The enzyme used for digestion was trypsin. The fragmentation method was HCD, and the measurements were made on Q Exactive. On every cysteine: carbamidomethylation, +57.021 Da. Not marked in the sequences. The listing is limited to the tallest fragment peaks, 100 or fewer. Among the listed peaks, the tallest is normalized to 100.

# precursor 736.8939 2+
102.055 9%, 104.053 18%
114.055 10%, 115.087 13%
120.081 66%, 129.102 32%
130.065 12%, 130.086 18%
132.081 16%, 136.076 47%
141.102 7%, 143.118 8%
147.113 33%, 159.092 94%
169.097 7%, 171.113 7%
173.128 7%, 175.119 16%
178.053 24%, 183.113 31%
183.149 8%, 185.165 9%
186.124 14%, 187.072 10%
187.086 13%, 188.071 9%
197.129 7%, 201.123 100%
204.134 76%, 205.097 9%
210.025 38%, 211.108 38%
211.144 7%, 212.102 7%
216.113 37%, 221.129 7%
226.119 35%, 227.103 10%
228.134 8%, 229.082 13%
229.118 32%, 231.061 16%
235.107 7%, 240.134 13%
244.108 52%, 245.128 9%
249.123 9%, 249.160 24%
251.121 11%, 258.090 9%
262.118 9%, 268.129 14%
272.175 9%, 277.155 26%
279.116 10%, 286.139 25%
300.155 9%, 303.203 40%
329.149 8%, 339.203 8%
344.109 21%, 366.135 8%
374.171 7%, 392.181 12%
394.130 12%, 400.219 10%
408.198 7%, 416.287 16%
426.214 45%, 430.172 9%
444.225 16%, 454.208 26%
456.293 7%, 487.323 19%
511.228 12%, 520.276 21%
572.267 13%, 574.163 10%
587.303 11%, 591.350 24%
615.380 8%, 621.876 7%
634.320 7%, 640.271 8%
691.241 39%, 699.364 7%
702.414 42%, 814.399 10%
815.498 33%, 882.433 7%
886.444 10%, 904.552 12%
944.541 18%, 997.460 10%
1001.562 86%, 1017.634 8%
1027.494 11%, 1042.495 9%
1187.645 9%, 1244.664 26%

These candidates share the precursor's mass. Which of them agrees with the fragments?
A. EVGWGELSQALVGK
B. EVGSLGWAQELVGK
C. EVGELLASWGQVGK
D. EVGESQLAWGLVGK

A, which is EVGWGELSQALVGK. b and y ions with a match: 14 for A, 8 for B, 7 for C and 9 for D.

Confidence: near certain, 99%
Identified fragments: a1 102.055, y1-H2O 129.102, y1-NH3 130.086, y1 147.113, imm. W 159.092, y2-H2O 186.124, internal-GE 187.072, a2 201.123, y2 204.134, b2-H2O 211.108, internal-GW-CO 216.113, b2 229.118, internal-GW 244.108, b3-H2O 268.129, b3 286.139, internal-GEL 300.155, y3 303.203, internal-LSQA 400.219, y4 416.287, internal-GWGE 430.172, b4-H2O 454.208, y5 487.323, b5-H2O 511.228, y6 615.380, b6-H2O 640.271, y7 702.414, y8 815.498, y9 944.541, y10 1001.562, y11 1187.645, y12 1244.664